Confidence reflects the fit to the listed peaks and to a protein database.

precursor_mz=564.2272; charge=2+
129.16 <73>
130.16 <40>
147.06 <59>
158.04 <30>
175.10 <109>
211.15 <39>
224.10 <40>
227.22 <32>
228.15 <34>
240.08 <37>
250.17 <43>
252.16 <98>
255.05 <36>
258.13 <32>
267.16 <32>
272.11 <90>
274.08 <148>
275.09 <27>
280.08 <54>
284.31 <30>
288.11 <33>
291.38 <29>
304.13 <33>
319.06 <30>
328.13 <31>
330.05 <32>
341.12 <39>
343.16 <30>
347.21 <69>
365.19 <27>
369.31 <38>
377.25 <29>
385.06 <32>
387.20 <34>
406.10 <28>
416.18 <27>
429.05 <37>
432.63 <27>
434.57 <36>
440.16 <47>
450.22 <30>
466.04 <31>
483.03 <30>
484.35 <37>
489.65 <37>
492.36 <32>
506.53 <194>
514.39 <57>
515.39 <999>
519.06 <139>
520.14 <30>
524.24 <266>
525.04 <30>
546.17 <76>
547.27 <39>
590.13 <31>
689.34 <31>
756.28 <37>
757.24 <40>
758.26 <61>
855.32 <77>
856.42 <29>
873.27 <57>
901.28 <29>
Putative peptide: RDS(ph)VGGEGDR
Estimated confidence: high, 99%
Modified residues: phosphorylation on S3
Molecular formula: C39H67N16O21P
Source protein: Acetyl-coenzyme A transporter 1 (Slc33a1, Q99J27)
Residues: 40-49
Taxon: Mus musculus
Measured neutral mass: 1126.440 Da
Assignments:
| m/z | ion |
|---|---|
| 515.39 | precursor-H3PO4(2+) |
| 175.10 | y1 |
| 272.11 | b2 |
| 855.32 | b9-H3PO4 |
| 129.16 | a1 |
| 347.21 | y3 |
| 758.26 | y8-H3PO4 |
| 873.27 | y9-H3PO4 |
| 440.16 | b4-H3PO4 |
| 341.12 | b3-H3PO4 |
| 255.05 | b2-NH3 |
| 689.34 | y7 |
| 158.04 | y1-NH3 |

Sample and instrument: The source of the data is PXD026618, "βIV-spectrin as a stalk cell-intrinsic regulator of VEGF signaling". The analysed material came from Mus musculus. Analysis was carried out on Orbitrap Fusion Lumos. Fragments were measured at unit resolution, so match them within 0.5 m/z.